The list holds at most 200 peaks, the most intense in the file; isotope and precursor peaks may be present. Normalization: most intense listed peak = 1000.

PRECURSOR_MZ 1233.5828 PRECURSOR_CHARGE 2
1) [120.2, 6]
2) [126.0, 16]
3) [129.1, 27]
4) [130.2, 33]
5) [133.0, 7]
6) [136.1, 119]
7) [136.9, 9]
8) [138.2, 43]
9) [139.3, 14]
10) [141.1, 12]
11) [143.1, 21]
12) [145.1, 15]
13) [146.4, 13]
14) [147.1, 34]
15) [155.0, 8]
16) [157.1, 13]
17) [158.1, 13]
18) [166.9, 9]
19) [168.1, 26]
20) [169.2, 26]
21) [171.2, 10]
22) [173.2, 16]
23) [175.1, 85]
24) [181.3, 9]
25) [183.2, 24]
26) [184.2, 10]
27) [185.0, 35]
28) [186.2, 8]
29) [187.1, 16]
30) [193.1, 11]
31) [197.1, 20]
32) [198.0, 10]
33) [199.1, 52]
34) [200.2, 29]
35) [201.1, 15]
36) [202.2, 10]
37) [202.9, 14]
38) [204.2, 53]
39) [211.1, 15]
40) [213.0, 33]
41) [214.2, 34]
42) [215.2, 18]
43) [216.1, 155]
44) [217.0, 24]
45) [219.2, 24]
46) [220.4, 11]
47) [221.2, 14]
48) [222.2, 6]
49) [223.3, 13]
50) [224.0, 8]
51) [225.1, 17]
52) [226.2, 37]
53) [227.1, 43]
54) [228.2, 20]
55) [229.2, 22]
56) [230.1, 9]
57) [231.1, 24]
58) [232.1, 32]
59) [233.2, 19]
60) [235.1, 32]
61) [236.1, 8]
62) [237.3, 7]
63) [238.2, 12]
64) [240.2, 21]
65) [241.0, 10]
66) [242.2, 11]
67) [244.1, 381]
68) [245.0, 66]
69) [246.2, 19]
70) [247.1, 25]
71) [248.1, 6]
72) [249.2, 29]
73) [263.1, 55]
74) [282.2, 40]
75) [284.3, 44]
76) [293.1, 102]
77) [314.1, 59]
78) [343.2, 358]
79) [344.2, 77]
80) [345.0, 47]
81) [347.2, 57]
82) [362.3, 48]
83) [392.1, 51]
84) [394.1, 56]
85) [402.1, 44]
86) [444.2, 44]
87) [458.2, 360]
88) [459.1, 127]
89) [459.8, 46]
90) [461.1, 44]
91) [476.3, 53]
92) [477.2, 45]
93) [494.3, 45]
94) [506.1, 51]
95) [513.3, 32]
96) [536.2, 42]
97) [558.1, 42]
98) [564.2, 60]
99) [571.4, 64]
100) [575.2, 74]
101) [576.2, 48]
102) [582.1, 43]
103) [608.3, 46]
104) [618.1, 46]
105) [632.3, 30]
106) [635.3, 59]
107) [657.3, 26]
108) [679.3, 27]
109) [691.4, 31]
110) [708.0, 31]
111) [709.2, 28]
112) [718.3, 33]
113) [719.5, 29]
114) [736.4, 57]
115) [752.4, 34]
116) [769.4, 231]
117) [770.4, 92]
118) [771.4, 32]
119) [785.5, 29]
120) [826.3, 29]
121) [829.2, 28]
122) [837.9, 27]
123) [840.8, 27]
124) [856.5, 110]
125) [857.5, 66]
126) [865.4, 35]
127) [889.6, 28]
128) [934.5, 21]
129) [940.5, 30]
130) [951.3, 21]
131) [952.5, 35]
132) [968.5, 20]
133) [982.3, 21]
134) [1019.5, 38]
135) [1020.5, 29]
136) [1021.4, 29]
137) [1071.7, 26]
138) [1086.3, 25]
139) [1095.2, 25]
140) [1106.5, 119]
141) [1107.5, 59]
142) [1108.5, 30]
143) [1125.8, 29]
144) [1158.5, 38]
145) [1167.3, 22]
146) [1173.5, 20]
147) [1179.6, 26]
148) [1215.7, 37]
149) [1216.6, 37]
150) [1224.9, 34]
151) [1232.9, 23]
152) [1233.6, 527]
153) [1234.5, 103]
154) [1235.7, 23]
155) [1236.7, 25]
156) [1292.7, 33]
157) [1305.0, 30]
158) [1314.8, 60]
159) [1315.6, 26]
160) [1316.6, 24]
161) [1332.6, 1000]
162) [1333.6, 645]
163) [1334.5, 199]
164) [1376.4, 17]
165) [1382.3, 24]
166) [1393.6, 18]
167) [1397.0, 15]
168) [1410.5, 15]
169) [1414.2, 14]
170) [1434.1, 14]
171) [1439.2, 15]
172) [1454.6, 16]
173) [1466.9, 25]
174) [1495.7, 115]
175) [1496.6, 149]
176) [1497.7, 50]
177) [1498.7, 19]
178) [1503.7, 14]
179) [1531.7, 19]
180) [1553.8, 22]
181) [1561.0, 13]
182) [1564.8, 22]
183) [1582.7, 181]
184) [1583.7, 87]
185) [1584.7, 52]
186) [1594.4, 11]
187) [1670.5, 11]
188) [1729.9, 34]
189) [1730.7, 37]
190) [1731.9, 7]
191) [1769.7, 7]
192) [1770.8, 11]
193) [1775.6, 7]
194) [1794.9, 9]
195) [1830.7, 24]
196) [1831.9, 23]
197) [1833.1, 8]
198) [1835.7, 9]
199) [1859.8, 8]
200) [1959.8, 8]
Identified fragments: 175.1 = y(1)+ +R, 458.2 = y(4)+ +PVS, 571.4 = y(5)+ +L, 769.4 = y(7)+ +PT, 856.5 = y(8)+ +S, 1019.5 = y(9)+ +Y, 1106.5 = y(10)+ +S, 1332.6 = y(12)+ +PE, 1495.7 = y(13)+ +Y, 1582.7 = y(14)+ +S, 1729.9 = y(15)+ +F, 244.1 = b(2)+ +NE, 343.2 = b(3)+ +V, 506.1 = b(4)+ +Y, 635.3 = b(5)+ +E, 736.4 = b(6)+ +T, 752.4 = y(7)-NH3+, 227.1 = b(2)-NH3+, 718.3 = b(6)-H2O+, 216.1 = a(2)+, 136.1 = imm. Y, 459.1 = y(4)+ M+1, 770.4 = y(7)+ M+1, 857.5 = y(8)+ M+1, 1020.5 = y(9)+ M+1, 1107.5 = y(10)+ M+1, 1333.6 = y(12)+ M+1, 1583.7 = y(14)+ M+1, 1730.7 = y(15)+ M+1
Sequence: NEVYETFSYPESYSPTLPVSR as its M+1 isotope - confident
Calculated monoisotopic mass: 2464.1434 Da | Cleavages seen: 15 of 20 | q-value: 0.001 | Protein: Sex comb on midleg-like protein 1 (SCML1, Q9UN30) | Location: 125-145 | Species: Homo sapiens | Neutral mass: 2465.151 Da (M+1 peak) | Residues the ladder does not order: N1-E2, P10-E11, P15-T16, P18-S20

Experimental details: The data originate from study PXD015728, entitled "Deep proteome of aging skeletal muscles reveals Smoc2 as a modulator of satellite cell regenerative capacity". The sample originates from Homo sapiens. The study examines age-related changes in the skeletal muscle proteome and the role of the extracellular matrix protein Smoc2 in muscle stem cell function. Enzyme used for proteolysis: trypsin. Mass spectrometer used: Orbitrap Fusion Lumos. The fragment scans are low resolution (about ±0.5 m/z).